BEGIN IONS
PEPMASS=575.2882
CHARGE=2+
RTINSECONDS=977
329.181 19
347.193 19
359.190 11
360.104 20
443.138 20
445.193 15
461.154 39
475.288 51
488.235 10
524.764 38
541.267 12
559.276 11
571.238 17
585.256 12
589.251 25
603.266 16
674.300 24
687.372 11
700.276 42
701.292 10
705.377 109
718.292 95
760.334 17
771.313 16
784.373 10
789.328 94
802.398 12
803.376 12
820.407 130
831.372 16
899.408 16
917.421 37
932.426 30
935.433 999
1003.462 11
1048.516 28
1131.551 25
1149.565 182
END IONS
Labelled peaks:
347.193,y(3) +Q(+0.98)AK
475.288,y(4) +K
705.377,y(6) +ET
820.407,y(7) +D
935.433,y(8) +D
1048.516,y(9) +I
524.764,y(9)^2+
445.193,b(4)
803.376,b(7) +ETK
932.426,b(8) +Q(+0.98)
1003.462,b(9) +A
329.181,y(3)-H2O
687.372,y(6)-H2O
802.398,y(7)-H2O
917.421,y(8)-H2O
1149.565,p
359.190,int. ETK
360.104,int. DDE
461.154,int. DDET
488.235,int. ETKQ(+0.98)
Assignment: TIDDETKQ(+0.98)AK
Probability: 99%
Modifications: deamidation on Q8
Elemental formula: C47H80N12O21
Explained intensity: 79%
Order not fixed by the main ion series: E5-T6

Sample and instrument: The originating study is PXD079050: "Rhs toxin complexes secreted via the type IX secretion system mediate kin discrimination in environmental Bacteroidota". Sample species: Chryseobacterium nematophagum. The sample: material: culture supernatant (secreted proteins); time: overnight culture; extract: TCA precipitation. Protease used: trypsin. Acquisition instrument: timsTOF HT.